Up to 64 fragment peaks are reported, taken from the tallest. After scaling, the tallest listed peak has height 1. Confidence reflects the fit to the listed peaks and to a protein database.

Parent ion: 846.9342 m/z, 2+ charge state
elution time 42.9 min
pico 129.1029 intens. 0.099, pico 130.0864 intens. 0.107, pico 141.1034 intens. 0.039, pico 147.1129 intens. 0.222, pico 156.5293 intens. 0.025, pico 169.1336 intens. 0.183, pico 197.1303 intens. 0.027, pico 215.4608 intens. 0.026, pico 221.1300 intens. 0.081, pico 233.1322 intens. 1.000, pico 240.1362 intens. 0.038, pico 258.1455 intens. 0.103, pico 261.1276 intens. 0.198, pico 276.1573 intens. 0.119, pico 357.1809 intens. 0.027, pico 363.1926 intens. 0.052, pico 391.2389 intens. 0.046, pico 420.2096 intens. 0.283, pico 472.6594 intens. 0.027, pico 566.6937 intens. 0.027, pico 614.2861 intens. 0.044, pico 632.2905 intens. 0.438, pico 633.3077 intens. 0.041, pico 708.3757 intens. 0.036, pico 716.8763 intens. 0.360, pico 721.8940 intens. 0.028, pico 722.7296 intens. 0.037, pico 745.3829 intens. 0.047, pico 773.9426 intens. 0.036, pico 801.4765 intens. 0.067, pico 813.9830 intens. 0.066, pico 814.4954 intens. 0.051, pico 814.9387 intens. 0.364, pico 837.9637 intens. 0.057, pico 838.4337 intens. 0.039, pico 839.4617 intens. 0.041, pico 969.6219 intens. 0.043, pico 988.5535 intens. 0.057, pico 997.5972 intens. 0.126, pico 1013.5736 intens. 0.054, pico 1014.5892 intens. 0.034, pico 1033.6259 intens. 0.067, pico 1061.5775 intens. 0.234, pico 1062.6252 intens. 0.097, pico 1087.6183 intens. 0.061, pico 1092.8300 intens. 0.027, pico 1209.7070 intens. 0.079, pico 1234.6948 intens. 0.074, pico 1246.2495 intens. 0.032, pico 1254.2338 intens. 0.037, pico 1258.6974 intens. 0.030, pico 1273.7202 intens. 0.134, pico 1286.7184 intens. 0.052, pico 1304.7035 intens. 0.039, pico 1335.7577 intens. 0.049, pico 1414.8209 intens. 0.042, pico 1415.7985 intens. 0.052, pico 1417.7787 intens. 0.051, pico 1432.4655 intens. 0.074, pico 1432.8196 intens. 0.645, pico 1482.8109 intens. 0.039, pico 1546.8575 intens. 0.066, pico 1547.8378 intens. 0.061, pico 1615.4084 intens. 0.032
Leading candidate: M(ox)LPTFVRSIPDGSEK (0.99)
Modifications: oxidation on M1
Chemical formula: C74H121N19O24S
Calculated mass: 1691.8553 Da
Share of listed intensity explained: 55%
Bond coverage: 7 of 14
From protein: Hexokinase-1 (HK1, P19367)
Location: 63-77
Organism: Homo sapiens
Precursor neutral mass: 1691.854 Da
Stretches of unproven order: M1-L2, P3-S8, P10-D11
Ion assignments:
y1-H2O	129.1029
y1-NH3	130.0864
y1	147.1129
b2-CH4SO	197.1303
a2	233.1322
y2-H2O	258.1455
b2	261.1276
y2	276.1573
y3	363.1926
y4	420.2096
y6-H2O	614.2861
y6	632.2905
y13-NH3++	708.3757
y13++	716.8763
y7	745.3829
parent-CH4SO++	814.9387
parent-NH3++	838.4337
b9	1061.5775

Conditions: The sample under study is from Homo sapiens. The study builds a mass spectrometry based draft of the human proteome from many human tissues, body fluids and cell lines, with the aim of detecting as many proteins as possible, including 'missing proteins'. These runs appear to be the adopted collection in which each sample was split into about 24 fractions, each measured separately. The enzyme used for digestion was trypsin. The peptide ions were fragmented by HCD.